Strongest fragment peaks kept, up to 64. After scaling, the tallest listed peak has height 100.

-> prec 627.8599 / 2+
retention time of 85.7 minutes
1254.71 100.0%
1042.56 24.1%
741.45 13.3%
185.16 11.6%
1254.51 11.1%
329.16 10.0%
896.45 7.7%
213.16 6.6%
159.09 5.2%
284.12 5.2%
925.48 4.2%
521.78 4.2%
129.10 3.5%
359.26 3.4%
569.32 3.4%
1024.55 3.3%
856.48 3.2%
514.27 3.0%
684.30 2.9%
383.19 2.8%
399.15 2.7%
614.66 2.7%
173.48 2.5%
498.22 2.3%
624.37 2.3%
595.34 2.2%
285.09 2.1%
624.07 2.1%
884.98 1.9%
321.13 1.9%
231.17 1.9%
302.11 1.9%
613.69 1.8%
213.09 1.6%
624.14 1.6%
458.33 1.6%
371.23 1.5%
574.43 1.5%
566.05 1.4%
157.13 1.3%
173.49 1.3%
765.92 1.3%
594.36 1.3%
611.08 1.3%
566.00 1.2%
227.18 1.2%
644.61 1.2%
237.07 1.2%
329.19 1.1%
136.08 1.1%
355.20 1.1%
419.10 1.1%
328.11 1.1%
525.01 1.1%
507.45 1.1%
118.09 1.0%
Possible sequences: {"VIWDPDAVKIV": "99%"}
PTMs: none; Theoretical neutral mass: 1253.7020 Da; Explained intensity: 73%; Protein's organism: Homo sapiens; Observed mass: 1253.705 Da; Order not fixed by the main ion series: V1-I2, P5-A7
Interpreted peaks:
1254.71 → parent
1042.56 → y(9)
741.45 → y(7)
185.16 → a(2)
896.45 → b(8)
213.16 → b(2)
159.09 → imm W
284.12 → internal PDA
521.78 → y(9)(2+)
359.26 → y(3)
569.32 → b(10)(2+)
1024.55 → b(9)
856.48 → y(8)
514.27 → b(4)
383.19 → internal PDAV
399.15 → internal DPDA
624.37 → internal PDAVKI
231.17 → y(2)
458.33 → y(4)
371.23 → y(7)(2+)
328.11 → internal DPD
118.09 → y(1)

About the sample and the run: The specimen is from Homo sapiens. Experimental condition: run type: fraction series; strain: SK-N-MC expressing HLA-A*02:01; material: cells; health: Ewing sarcoma; treatment: untreated; extract: HLA class I peptides (bb7.2 immunoprecipitation); fraction: 10. Protease digestion: not performed. Spectra from Orbitrap Fusion.